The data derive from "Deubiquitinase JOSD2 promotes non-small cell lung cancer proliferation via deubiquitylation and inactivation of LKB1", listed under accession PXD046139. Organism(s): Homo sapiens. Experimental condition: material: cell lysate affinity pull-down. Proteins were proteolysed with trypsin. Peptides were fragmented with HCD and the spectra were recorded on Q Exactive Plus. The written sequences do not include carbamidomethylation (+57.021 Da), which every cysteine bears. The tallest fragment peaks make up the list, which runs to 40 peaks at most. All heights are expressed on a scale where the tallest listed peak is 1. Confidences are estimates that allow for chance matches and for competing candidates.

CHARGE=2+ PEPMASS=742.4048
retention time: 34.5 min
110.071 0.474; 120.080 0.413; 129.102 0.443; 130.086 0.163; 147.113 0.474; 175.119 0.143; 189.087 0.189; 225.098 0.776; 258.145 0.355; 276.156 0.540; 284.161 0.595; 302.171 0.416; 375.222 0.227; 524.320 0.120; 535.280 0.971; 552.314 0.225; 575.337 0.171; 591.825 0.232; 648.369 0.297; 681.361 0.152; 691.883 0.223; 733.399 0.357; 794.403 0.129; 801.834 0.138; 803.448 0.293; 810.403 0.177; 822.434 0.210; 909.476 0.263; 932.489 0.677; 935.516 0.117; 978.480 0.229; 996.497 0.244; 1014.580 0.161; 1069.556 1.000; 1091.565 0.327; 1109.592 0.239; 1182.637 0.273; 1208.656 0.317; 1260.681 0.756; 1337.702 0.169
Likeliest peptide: TSLLHEEVSLVEK (prob. 99%)
Modifications: none
From protein: TATA box-binding protein-associated factor RNA polymerase I subunit B (TAF1B, Q53T94)
Taxon: Homo sapiens
Precursor neutral mass: 1482.795 Da
Marked peaks:
110.071: immonium H
129.102: y1-H2O
130.086: y1-NH3
147.113: y1
189.087: b2
258.145: y2-H2O
276.156: y2
284.161: b3-H2O
302.171: b3
375.222: y3
524.320: a5
535.280: y9²⁺
552.314: b5
575.337: y5
591.825: y10²⁺
648.369: y11²⁺
681.361: b6
691.883: y12²⁺
733.399: p-H2O²⁺
803.448: y7
810.403: b7
909.476: b8
932.489: y8
978.480: b9-H2O
996.497: b9
1069.556: y9
1091.565: b10-H2O
1109.592: b10
1182.637: y10
1208.656: b11
1337.702: b12